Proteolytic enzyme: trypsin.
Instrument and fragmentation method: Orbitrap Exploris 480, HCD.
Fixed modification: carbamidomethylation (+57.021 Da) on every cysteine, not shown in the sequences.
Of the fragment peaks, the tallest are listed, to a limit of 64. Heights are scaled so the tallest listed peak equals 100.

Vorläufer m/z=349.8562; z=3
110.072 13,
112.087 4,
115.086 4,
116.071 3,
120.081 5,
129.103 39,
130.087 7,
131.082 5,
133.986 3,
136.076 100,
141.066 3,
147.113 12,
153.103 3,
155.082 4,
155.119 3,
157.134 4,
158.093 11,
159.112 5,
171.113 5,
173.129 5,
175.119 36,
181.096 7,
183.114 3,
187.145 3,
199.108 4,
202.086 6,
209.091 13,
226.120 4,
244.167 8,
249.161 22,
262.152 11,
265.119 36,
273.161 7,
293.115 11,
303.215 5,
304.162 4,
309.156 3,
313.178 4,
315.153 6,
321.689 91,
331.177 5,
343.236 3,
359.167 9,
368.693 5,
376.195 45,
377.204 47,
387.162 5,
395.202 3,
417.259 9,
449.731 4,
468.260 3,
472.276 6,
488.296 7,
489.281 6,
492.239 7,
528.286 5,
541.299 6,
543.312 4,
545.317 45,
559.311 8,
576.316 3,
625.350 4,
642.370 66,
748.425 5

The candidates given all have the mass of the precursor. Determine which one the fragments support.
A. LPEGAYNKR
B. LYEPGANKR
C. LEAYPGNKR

Answer B: LYEPGANKR. b and y ions with a match: 3 for A, 8 for B and 3 for C.

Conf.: 90%
Peak identities:
m/z 112.087: imm. R-NH3
m/z 136.076: imm. Y
m/z 155.082: int PG
m/z 158.093: y(1)-NH3+
m/z 175.119: y(1)+
m/z 226.120: int PGA
m/z 249.161: a(2)+
m/z 265.119: int YE-CO
m/z 273.161: y(5)++
m/z 293.115: int YE
m/z 303.215: y(2)+
m/z 313.178: y(6)-NH3++
m/z 321.689: y(6)++
m/z 377.204: y(7)-H2O++
m/z 417.259: y(3)+
m/z 468.260: int PGANK
m/z 488.296: y(4)+
m/z 528.286: y(5)-NH3+
m/z 545.317: y(5)+
m/z 625.350: y(6)-NH3+
m/z 642.370: y(6)+